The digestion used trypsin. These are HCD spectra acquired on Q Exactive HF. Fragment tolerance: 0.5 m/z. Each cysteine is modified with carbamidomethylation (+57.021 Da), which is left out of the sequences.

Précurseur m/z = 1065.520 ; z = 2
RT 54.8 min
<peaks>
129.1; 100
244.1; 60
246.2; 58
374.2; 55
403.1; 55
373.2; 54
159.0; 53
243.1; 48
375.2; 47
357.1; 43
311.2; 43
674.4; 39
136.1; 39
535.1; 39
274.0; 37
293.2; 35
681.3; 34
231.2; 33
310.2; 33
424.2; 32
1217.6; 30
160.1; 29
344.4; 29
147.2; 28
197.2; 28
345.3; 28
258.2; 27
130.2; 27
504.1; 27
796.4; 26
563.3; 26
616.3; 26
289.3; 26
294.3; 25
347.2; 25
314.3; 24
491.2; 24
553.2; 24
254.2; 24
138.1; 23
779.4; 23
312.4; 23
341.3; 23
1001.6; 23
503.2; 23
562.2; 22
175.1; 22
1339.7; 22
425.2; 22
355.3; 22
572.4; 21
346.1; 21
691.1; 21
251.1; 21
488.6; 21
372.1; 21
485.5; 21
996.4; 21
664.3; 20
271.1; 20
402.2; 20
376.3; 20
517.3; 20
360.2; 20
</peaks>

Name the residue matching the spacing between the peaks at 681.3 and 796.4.
Gap 115.1: aspartate (D), residue mass 115.0.

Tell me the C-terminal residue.
Lysine [K].

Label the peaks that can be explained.
m/z 147.2: y1
m/z 310.2: y2
m/z 424.2: y3
m/z 553.2: y4
m/z 681.3: y5
m/z 796.4: y6
m/z 996.4: y8
m/z 1339.7: y11
m/z 1001.6: y16++
m/z 289.3: b2
m/z 402.2: b3
m/z 129.1: y1-H2O
m/z 664.3: y5-NH3
m/z 779.4: y6-NH3
m/z 271.1: b2-H2O
m/z 374.2: a3
m/z 503.2: a4
m/z 616.3: a5
m/z 136.1: imm(Y)

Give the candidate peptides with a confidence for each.
* KCLELFTELAEDKENYK | confident, 99%

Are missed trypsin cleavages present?
Yes; the enzyme missed 2, after K1 and K13.

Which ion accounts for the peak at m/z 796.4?
The peak at m/z 796.4 belongs to y6, i.e. the last 6 residues (DKENYK), charge 1+.